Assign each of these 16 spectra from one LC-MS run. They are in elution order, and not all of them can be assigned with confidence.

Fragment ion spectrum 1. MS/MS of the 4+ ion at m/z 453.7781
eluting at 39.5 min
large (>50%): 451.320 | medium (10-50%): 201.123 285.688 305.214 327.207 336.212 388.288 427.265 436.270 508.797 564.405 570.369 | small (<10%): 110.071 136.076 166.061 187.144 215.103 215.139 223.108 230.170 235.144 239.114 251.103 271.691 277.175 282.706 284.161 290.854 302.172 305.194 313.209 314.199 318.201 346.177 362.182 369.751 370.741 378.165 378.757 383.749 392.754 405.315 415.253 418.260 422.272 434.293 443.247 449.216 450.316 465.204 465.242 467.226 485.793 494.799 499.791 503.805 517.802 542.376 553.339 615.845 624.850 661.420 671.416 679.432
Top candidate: [+304.2071]-KHTLSYVDIK[+304.2071]
Reliability: uncertain
Alternatives: K[+304.2071]HTLSYVDIK[+304.2071] (outside chance)
The fragments leave the site open.
Fragment assignments (best match):
451.320,y1
564.405,y2
282.706,y2(2+)
679.432,y3
570.369,b2
285.688,b2(2+)
671.416,b3
336.212,b3(2+)
392.754,b4(2+)
436.270,b5(2+)
517.802,b6(2+)
624.850,b8(2+)
434.293,y1-NH3
661.420,y3-H2O
553.339,b2-NH3
277.175,b2-NH3(2+)
327.207,b3-H2O(2+)
383.749,b4-H2O(2+)
427.265,b5-H2O(2+)
508.797,b6-H2O(2+)
615.845,b8-H2O(2+)
405.315,a1
542.376,a2
187.144,internal-TL-CO
201.123,internal-LS
215.103,internal-VD
215.139,internal-TL
223.108,internal-SY-CO
239.114,internal-HT
251.103,internal-SY
284.161,internal-TLS-H2O
302.172,internal-TLS
378.165,internal-YVD
110.071,Imm-H
136.076,Imm-Y
305.214,tag ion

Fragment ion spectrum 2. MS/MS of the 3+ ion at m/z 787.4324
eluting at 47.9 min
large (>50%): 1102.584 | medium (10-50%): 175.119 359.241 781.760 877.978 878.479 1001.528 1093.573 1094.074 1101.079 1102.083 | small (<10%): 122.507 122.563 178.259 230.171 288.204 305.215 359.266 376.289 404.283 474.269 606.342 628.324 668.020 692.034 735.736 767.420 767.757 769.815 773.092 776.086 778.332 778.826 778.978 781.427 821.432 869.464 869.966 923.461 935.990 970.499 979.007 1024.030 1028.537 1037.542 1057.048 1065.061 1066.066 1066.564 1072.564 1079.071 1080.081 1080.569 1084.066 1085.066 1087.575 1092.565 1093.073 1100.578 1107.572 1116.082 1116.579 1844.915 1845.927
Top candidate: none found

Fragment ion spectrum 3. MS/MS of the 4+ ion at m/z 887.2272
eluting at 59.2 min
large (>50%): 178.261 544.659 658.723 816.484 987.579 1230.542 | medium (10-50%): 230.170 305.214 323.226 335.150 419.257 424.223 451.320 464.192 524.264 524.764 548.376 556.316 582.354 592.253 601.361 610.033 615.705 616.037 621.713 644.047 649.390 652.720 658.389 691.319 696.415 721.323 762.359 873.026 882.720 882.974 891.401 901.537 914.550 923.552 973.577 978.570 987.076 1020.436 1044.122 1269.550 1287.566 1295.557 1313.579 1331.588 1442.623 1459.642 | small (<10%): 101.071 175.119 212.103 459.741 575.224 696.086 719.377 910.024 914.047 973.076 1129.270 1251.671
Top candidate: [+304.2071]-K[+304.2071]K[+304.2071]MESDLTQLQTE[-18.0106]VEEAVQEC[+57.0215]R
Reliability: favoured
Alternatives: [+304.2071]-K[+304.2071]K[+304.2071]MESDLTQLQT[-18.0106]EVEEAVQEC[+57.0215]R (outside chance)
The fragments leave the site open.
Fragment assignments (best match):
175.119,y1
335.150,y2
464.192,y3
592.253,y4
691.319,y5
762.359,y6
891.401,y7
1020.436,y8
1230.542,y10
1331.588,y11
1459.642,y12
816.484,b6(2+)
544.659,b6(3+)
873.026,b7(2+)
582.354,b7(3+)
923.552,b8(2+)
616.037,b8(3+)
987.579,b9(2+)
658.723,b9(3+)
1044.122,b10(2+)
696.415,b10(3+)
575.224,y4-NH3
1313.579,y11-H2O
1442.623,y12-NH3
721.323,y12-H2O(2+)
914.550,b8-H2O(2+)
978.570,b9-H2O(2+)
882.720,precursor-H2O(4+)
882.974,precursor-NH3(4+)
101.071,Imm-Q
305.214,tag ion

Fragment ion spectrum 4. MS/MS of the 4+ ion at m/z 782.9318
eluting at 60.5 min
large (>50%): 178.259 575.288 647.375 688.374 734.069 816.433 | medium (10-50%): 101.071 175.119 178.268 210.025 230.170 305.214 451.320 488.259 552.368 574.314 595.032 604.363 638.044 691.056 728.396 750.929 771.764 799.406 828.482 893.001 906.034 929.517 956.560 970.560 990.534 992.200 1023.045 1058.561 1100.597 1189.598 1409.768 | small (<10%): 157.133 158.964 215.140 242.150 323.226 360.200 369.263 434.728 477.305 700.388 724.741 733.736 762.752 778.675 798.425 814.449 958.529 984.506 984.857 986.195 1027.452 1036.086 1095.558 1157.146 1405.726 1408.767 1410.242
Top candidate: [+304.2071]-K[+304.2071]K[+304.2071]MEGD[-18.0106]LNEMEIQLSQANR
Reliability: uncertain
Alternatives: [+304.2071]-K[+304.2071]K[+304.2071]ME[-18.0106]GDLNEMEIQLSQANR (outside chance)
The fragments leave the site open.
Fragment assignments (best match):
175.119,y1
360.200,y3
488.259,y4
575.288,y5
688.374,y6
816.433,y7
929.517,y8
1058.561,y9
1189.598,y10
369.263,b1(2+)
477.305,b4(3+)
906.034,b8(2+)
604.363,b8(3+)
970.560,b9(2+)
647.375,b9(3+)
1036.086,b10(2+)
691.056,b10(3+)
1100.597,b11(2+)
734.069,b11(3+)
1157.146,b12(2+)
771.764,b12(3+)
814.449,b13(3+)
798.425,y7-H2O
799.406,y7-NH3
778.675,precursor-NH3(4+)
242.150,internal-IQ
101.071,Imm-Q
305.214,tag ion

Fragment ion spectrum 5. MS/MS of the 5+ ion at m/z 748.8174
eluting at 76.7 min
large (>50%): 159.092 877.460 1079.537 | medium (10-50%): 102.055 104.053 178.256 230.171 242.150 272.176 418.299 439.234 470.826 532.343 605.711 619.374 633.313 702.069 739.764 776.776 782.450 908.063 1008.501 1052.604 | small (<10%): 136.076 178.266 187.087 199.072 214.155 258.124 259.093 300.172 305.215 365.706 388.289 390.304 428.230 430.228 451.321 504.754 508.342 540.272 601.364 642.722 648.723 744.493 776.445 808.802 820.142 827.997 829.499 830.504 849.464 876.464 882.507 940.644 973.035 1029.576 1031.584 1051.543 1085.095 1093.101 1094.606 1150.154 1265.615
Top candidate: [+304.2071]-IGGSEEMAW[+15.9949]LQIC[+57.0215]EPTEK[+304.2071]DK[+304.2071]GK[+304.2071] picked at isotope +1
Reliability: probable
Fragment assignments:
451.321,y1
508.342,y2
940.644,y3
470.826,y3(2+)
744.493,y5(2+)
908.063,y8(2+)
605.711,y8(3+)
648.723,y9(3+)
1052.604,y10(2+)
702.069,y10(3+)
739.764,y11(3+)
782.450,y12(3+)
820.142,y13(3+)
418.299,b1
532.343,b3
619.374,b4
877.460,b6
1008.501,b7
1079.537,b8
601.364,b4-H2O
390.304,a1
849.464,a6
1051.543,a8
214.155,internal-LQ-CO
242.150,internal-LQ
259.093,internal-EE
102.055,Imm-E
104.053,Imm-M
159.092,Imm-W
305.215,tag ion

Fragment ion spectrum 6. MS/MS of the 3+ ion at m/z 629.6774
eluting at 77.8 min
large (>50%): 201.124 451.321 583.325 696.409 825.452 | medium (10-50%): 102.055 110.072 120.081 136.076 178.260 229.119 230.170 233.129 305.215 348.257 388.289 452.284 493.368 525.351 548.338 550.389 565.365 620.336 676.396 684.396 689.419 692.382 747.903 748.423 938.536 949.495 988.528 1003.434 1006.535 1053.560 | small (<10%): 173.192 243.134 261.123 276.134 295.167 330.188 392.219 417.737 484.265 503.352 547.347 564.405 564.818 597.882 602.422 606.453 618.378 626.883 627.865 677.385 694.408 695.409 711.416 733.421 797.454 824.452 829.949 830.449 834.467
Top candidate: [+304.2071]-FMIELDGT[-18.0106]ENK[+304.2071]
Reliability: favoured
Fragment assignments:
451.321,y1
565.365,y2
694.408,y3
834.467,y5
417.737,y5(2+)
949.495,y6
452.284,b1
583.325,b2
696.409,b3
825.452,b4
938.536,b5
1053.560,b6
548.338,y2-NH3
676.396,y3-H2O
677.385,y3-NH3
797.454,a4
201.124,internal-LD-CO
229.119,internal-LD
243.134,internal-IE
102.055,Imm-E
120.081,Imm-F
305.215,tag ion

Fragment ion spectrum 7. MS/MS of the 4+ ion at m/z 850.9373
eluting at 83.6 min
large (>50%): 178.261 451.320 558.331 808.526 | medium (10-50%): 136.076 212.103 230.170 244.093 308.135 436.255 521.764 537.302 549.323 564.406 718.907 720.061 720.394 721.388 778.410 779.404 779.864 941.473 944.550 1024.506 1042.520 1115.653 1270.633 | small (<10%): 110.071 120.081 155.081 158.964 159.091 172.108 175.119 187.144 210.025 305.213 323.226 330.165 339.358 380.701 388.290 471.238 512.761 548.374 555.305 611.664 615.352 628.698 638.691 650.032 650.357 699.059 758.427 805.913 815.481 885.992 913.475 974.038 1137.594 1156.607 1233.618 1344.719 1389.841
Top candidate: [+304.2071]-MTPSGYTLDQC[+57.0215]IQTGVDNP[+15.9949]GHPFIK[+304.2071]
Reliability: favoured
Alternatives: [+304.2071]-MTPSGYTLDQC[+57.0215]IQTGVDNPGH[+15.9949]PFIK[+304.2071] (outside chance)
The fragments leave the site open.
Fragment assignments (best match):
451.320,y1
564.406,y2
808.526,y4
1115.653,y7
558.331,y7(2+)
615.352,y8(2+)
1344.719,y9
436.255,b1
537.302,b2
721.388,b4
778.410,b5
941.473,b6
1042.520,b7
1270.633,b9
1024.506,b7-H2O
1137.594,b8-H2O
913.475,a6
244.093,internal-DQ
308.135,internal-P[+15.9949]GH
330.165,internal-TLD
110.071,Imm-H
120.081,Imm-F
136.076,Imm-Y
305.213,tag ion

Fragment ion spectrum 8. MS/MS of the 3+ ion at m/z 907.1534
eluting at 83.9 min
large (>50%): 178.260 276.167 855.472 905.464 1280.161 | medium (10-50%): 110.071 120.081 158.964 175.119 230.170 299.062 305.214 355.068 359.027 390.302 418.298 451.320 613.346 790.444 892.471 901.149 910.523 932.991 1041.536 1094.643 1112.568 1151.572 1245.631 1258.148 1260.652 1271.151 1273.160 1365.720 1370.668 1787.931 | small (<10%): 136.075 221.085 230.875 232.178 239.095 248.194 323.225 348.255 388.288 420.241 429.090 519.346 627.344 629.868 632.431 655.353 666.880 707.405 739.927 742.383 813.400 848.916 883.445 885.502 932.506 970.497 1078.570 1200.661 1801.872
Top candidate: no peptide assigned

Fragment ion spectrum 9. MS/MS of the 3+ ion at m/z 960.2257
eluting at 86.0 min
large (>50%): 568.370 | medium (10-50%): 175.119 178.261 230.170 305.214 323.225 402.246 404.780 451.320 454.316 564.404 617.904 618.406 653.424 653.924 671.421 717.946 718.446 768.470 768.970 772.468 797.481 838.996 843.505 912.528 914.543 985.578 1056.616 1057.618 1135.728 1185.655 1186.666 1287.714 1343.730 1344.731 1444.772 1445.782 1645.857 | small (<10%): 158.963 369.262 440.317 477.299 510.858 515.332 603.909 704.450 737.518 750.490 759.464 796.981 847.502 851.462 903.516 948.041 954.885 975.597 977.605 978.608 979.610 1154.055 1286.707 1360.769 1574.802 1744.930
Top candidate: [+304.2071]-K[+304.2071]AVLDVAETGTEAAAATGVIGGIR
Reliability: secure
Fragment assignments:
175.119,y1
402.246,y4
515.332,y5
671.421,y7
772.468,y8
843.505,y9
914.543,y10
985.578,y11
1056.616,y12
1185.655,y13
1286.707,y14
1343.730,y15
1444.772,y16
737.518,b1
369.262,b1(2+)
404.780,b2(2+)
454.316,b3(2+)
510.858,b4(2+)
1135.728,b5
568.370,b5(2+)
617.904,b6(2+)
653.424,b7(2+)
717.946,b8(2+)
768.470,b9(2+)
796.981,b10(2+)
847.502,b11(2+)
759.464,b9-H2O(2+)
838.996,b11-NH3(2+)
903.516,b12-NH3(2+)
1287.714,b22-NH3(2+)
305.214,tag ion
618.406,b6(2+)+i
653.924,b7(2+)+i
718.446,b8(2+)+i
768.970,b9(2+)+i
1057.618,y12+i
1186.666,y13+i
1344.731,y15+i
1445.782,y16+i

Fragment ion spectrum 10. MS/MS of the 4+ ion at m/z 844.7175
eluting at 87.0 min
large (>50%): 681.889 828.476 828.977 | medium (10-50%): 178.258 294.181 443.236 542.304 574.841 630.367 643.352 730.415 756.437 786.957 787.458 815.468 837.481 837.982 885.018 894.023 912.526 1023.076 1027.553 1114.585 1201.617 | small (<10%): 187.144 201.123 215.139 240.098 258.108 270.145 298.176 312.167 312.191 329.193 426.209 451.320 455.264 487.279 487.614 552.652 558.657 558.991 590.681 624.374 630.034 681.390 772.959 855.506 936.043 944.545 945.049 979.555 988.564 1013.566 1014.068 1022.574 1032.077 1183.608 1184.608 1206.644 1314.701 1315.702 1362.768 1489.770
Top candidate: [+304.2071]-KYRIPADVDPLTITSSLSSDGVLTVNGPR
Reliability: probable
Fragment assignments:
329.193,y3
443.236,y4
542.304,y5
643.352,y6
756.437,y7
855.506,y8
912.526,y9
1027.553,y10
1114.585,y11
1201.617,y12
1314.701,y13
574.841,b7(2+)
624.374,b8(2+)
1362.768,b9
681.889,b9(2+)
730.415,b10(2+)
487.279,b10(3+)
786.957,b11(2+)
837.481,b12(2+)
558.657,b12(3+)
894.023,b13(2+)
944.545,b14(2+)
630.034,b14(3+)
312.167,y3-NH3
426.209,y4-NH3
1183.608,y12-H2O
828.476,b12-H2O(2+)
885.018,b13-H2O(2+)
979.555,b15-NH3(2+)
1022.574,b16-H2O(2+)
187.144,internal-LT-CO
201.123,internal-SL
215.139,internal-LT
294.181,internal-PLT-H2O
312.191,internal-PLT
487.614,b10(3+)+i
558.991,b12(3+)+i
630.367,b14(3+)+i
787.458,b11(2+)+i
828.977,b12-H2O(2+)+i
837.982,b12(2+)+i
945.049,b14(2+)+i
1023.076,b16-H2O(2+)+i
1184.608,y12-H2O+i
1315.702,y13+i

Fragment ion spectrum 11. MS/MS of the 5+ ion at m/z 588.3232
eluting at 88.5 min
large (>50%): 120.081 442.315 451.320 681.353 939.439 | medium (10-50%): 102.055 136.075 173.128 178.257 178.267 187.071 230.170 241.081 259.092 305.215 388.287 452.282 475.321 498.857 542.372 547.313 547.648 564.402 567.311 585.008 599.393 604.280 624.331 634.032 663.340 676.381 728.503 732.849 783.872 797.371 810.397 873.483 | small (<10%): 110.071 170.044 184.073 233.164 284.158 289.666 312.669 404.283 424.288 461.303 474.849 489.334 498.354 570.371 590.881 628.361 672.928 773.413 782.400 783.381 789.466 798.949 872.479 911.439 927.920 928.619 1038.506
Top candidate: [+304.2071]-FDGGEEVFLSGEFNSLK[+304.2071]K[+304.2071] plus a sodium ion in place of a proton (+21.982 Da), site not determined
Reliability: probable
Fragment assignments:
451.320,y1
442.315,y2(2+)
498.857,y3(2+)
542.372,y4(2+)
599.393,y5(2+)
672.928,y6(2+)
547.313,y9(3+)
585.008,y10(3+)
634.032,y11(3+)
452.282,b1
567.311,b2
624.331,b3
681.353,b4
810.397,b5
939.439,b6
1038.506,b7
590.881,y5-NH3(2+)
663.340,b4-H2O
424.288,a1
782.400,a5
911.439,a6
187.071,internal-GE
241.081,internal-EE-H2O
259.092,internal-EE
102.055,Imm-E
120.081,Imm-F
305.215,tag ion
547.648,y9(3+)+i

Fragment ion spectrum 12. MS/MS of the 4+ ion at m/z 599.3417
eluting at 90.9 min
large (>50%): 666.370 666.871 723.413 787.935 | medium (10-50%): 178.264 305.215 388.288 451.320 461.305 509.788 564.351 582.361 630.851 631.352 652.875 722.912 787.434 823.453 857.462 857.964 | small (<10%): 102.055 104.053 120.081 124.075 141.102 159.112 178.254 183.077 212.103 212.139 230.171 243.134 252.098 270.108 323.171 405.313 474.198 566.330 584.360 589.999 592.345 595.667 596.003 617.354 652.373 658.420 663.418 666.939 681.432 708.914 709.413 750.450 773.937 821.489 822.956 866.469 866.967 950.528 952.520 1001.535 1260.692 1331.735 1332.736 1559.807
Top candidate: [+304.2071]-TIRPMDIEAIEAS[-18.0106]VMK[+304.2071]
Reliability: probable
Fragment assignments:
451.320,y1
582.361,y2
681.432,y3
750.450,y4
821.489,y5
950.528,y6
509.788,b6(2+)
566.330,b7(2+)
1260.692,b8
630.851,b8(2+)
1331.735,b9
666.370,b9(2+)
722.912,b10(2+)
787.434,b11(2+)
822.956,b12(2+)
857.462,b13(2+)
564.351,y2-H2O
663.418,y3-H2O
658.420,b3-NH3
1001.535,b6-NH3
252.098,internal-EAS[-18.0106]-H2O
270.108,internal-EAS[-18.0106]
102.055,Imm-E
104.053,Imm-M
305.215,tag ion
631.352,b8(2+)+i
1332.736,b9+i

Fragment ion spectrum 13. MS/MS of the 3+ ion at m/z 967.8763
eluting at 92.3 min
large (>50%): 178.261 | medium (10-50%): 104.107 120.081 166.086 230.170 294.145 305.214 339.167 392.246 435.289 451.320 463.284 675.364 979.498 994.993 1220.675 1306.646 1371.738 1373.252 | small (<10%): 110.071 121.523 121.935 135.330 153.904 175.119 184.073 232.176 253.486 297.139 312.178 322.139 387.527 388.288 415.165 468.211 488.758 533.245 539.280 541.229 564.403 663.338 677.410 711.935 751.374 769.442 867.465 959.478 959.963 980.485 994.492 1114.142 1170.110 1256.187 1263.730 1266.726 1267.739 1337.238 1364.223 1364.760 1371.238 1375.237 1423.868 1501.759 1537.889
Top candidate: [+304.2071]-SAPDFTATAVVDGAFK[+304.2071]EIK[+304.2071] with a sodium ion in place of a proton (+21.982 Da); the site is not settled
Reliability: uncertain
Fragment assignments:
451.320,y1
564.403,y2
1537.889,y8
769.442,y8(2+)
1114.142,y15(2+)
392.246,b1
463.284,b2
675.364,b4
1364.760,b11
1501.759,b12
435.289,a2
120.081,Imm-F
305.214,tag ion

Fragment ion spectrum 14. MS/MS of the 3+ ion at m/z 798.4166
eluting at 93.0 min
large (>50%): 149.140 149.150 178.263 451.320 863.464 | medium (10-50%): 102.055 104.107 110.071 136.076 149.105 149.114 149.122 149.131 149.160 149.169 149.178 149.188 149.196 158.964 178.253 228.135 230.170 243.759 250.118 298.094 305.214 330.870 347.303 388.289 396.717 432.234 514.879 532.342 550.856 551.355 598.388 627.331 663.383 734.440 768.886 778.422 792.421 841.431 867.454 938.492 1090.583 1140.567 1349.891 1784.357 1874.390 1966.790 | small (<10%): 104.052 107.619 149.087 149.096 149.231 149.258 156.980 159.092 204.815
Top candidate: [+304.2071]-LNMEAINYMAAD[-18.0106]GDFK[+304.2071]
Reliability: uncertain
Alternatives: [+304.2071]-LNMEAINYMAADGD[-18.0106]FK[+304.2071] (outside chance)
The fragments leave the site open.
Fragment assignments (best match):
451.320,y1
598.388,y2
867.454,y5
938.492,y6
1140.567,y8
532.342,b2
663.383,b3
792.421,b4
863.464,b5
1090.583,b7
102.055,Imm-E
104.052,Imm-M
136.076,Imm-Y
305.214,tag ion

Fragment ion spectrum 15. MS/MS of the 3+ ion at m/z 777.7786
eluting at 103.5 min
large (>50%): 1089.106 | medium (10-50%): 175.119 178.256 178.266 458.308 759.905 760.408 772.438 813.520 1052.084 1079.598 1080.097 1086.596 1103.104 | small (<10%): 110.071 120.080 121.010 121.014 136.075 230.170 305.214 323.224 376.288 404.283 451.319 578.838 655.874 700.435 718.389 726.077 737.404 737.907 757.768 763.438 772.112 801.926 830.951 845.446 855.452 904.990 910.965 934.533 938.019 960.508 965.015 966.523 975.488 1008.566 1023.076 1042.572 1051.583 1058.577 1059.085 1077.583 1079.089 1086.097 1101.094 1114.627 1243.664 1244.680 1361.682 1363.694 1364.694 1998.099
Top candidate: [+304.2071]-VTK[+304.2071]EEWDIIEGLIR, carrying a sodium ion in place of a proton (+21.982 Da) at an undetermined site
Reliability: probable
Fragment assignments:
175.119,y1
458.308,y4
700.435,y6
813.520,y7
1114.627,y9
1243.664,y10
404.283,b1
759.905,b7(2+)
904.990,y12-H2O(2+)
376.288,a1
305.214,tag ion
760.408,b7(2+)+i

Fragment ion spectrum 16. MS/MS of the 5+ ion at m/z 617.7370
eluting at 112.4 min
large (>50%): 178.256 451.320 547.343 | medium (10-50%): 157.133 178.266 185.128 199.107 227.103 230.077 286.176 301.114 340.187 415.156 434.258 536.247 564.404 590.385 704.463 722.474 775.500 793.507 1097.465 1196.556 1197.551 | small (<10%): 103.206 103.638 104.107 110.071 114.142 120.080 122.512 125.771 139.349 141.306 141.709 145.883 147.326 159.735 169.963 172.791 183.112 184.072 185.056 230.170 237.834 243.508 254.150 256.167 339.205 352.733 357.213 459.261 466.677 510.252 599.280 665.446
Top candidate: NDANPETHAFVTSPEIVTALAIAGTLK[+304.2071]
Reliability: probable
Fragment assignments:
451.320,y1
564.404,y2
665.446,y3
722.474,y4
793.507,y5
230.077,b2
301.114,b3
415.156,b4
1097.465,b10
704.463,y4-H2O
352.733,y4-H2O(2+)
775.500,y5-H2O
256.167,internal-ALA
286.176,internal-TAL
340.187,internal-PEI
357.213,internal-TALA
536.247,internal-PETHA
110.071,Imm-H
120.080,Imm-F

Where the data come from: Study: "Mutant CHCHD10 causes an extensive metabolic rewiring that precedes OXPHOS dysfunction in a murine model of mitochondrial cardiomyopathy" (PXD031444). The material is from Mus musculus. Conditions of this sample: material: heart. Digestion was done with trypsin. Acquisition: HCD on Orbitrap Fusion Lumos.